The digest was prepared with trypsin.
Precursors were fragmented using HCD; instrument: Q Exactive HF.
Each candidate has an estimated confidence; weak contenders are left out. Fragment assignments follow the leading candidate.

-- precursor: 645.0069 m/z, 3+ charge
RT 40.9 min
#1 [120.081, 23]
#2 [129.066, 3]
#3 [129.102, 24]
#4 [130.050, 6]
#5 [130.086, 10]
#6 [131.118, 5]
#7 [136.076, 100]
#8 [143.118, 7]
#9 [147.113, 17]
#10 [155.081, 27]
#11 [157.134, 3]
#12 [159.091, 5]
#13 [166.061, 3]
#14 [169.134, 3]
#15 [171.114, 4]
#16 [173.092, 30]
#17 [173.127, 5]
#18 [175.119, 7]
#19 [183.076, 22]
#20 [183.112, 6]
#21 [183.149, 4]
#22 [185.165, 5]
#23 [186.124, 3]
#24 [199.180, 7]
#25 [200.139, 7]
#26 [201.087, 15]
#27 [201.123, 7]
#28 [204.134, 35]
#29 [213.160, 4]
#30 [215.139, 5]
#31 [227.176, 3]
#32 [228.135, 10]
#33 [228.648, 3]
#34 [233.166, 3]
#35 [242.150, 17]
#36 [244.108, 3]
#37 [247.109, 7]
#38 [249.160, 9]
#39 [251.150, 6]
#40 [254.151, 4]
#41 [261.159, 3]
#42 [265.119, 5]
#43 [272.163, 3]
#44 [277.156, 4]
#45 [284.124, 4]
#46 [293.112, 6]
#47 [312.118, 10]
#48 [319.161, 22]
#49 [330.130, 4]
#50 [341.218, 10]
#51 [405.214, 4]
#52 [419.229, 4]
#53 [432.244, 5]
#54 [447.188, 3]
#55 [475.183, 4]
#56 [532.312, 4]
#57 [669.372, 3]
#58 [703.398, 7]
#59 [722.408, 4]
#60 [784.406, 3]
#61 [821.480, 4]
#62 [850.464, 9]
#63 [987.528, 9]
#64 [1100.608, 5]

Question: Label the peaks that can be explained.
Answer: 120.081 is imm F; 129.102 is y1-H2O; 130.086 is y1-NH3; 136.076 is imm Y; 147.113 is y1; 173.092 is a2; 183.076 is b2-H2O; 185.165 is int. VI-CO; 186.124 is y2-H2O; 199.180 is int. LL-CO; 200.139 is int. QV-CO; 201.087 is b2; 204.134 is y2; 213.160 is int. VI; 215.139 is int. TL; 227.176 is int. LL; 228.135 is int. QV; 242.150 is int. LQ; 249.160 is int. YL-CO; 251.150 is int. IH; 265.119 is int. EY-CO; 277.156 is int. YL; 293.112 is int. EY; 312.118 is b3-H2O; 319.161 is y3; 330.130 is b3; 341.218 is int. LQV; 405.214 is int. YLQ; 419.229 is int. FGTL; 432.244 is y4; 475.183 is b4-H2O; 703.398 is y7; 850.464 is y8; 987.528 is y9; 1100.608 is y10

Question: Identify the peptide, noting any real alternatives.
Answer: EAEYLQVIHFGTLLN(deam)GK
Reliability: almost certain, 99%

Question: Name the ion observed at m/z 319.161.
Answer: That peak, m/z 319.161, is y3: the last 3 residues (NGK), charge 1+.

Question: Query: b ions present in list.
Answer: b2 and b3.

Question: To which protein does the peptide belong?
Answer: 3'-phosphoadenosine 5'-phosphosulfate synthase 2 (PAPSS2, A0A8V0ZJE4), residues 349 to 365.